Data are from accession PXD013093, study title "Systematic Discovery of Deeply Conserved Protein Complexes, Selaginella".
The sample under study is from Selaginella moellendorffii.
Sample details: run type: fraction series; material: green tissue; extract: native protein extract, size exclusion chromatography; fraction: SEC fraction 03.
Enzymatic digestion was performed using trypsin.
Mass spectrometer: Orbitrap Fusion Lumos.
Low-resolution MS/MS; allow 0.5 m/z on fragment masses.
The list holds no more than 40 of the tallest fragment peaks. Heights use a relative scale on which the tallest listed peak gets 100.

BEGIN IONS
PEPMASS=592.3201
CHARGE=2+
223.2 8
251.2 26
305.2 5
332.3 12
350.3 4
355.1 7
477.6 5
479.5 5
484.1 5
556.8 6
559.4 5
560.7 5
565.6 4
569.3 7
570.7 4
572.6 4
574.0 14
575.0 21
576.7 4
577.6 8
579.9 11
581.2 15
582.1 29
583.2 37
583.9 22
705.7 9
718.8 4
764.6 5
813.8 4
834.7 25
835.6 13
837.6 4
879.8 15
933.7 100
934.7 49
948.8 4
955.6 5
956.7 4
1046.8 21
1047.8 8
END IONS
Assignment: HLVESVVDSAK
Assignment confidence: 99%
PTMs: none; Molecular formula: C51H86N14O18; Precursor mass error: +1.0 ppm; Explained intensity: 64%; Bond coverage: 6 of 10; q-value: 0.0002; Protein match: Uncharacterized protein (SELMODRAFT_271490, D8SDK0); Precursor neutral mass: 1182.626 Da; Stretches of unproven order: S5-V7, S9-K11
Assigned peaks: 933.7 -> y9, 934.7 -> y9+i, 583.2 -> prec-H2O^2, 251.2 -> b2, 834.7 -> y8, 1046.8 -> y10, 879.8 -> b8, 835.6 -> y8+i, 332.3 -> b3-H2O, 705.7 -> y7, 223.2 -> a2, 1047.8 -> y10+i, 479.5 -> b4, 305.2 -> y3, 764.6 -> b7, 350.3 -> b3, 948.8 -> b9-H2O